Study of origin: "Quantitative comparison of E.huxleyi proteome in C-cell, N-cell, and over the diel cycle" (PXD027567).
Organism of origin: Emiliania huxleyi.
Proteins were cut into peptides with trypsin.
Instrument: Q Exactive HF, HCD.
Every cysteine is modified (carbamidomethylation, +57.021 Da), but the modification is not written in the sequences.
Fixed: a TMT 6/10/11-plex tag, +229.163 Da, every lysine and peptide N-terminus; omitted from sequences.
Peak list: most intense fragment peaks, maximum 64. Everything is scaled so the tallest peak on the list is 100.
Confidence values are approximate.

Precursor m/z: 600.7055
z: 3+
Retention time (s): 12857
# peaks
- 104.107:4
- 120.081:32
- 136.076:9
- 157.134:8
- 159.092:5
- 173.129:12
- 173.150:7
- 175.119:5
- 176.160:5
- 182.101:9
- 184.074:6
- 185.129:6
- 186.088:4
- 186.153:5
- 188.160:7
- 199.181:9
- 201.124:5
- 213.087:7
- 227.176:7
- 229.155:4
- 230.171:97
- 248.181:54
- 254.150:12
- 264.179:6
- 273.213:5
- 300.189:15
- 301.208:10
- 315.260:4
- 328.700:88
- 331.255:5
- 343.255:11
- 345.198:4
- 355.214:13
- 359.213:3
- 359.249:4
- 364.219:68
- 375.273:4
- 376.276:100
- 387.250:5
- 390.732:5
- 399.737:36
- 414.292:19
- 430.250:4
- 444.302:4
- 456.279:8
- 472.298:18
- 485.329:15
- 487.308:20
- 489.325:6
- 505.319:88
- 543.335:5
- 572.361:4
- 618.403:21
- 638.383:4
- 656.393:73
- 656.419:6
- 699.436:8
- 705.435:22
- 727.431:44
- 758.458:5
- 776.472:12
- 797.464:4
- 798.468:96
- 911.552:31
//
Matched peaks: y1 (376.276) | y2 (505.319) | y3 (618.403) | y4 (705.435) | y5 (776.472) | b1 (301.208) | b2 (414.292) | b3 (485.329) | b5 (656.393) | b6 (727.431) | b7 (798.468) | b8 (911.552) | y1-NH3 (359.249) | y2-H2O (487.308) | y5-H2O (758.458) | b5-H2O (638.383) | a1 (273.213) | a6 (699.436) | LA-CO internal (157.134) | SL-CO internal (173.129) | LA internal (185.129) | AN internal (186.088) | LL-CO internal (199.181) | SL internal (201.124) | LL internal (227.176) | tag ion (230.171)
Best match: ALANGAALLASLEK (0.99)
PTMs: only the fixed ones; Calculated monoisotopic mass: 1799.0922 Da; Matched intensity: 59%; Observed mass: 1799.095 Da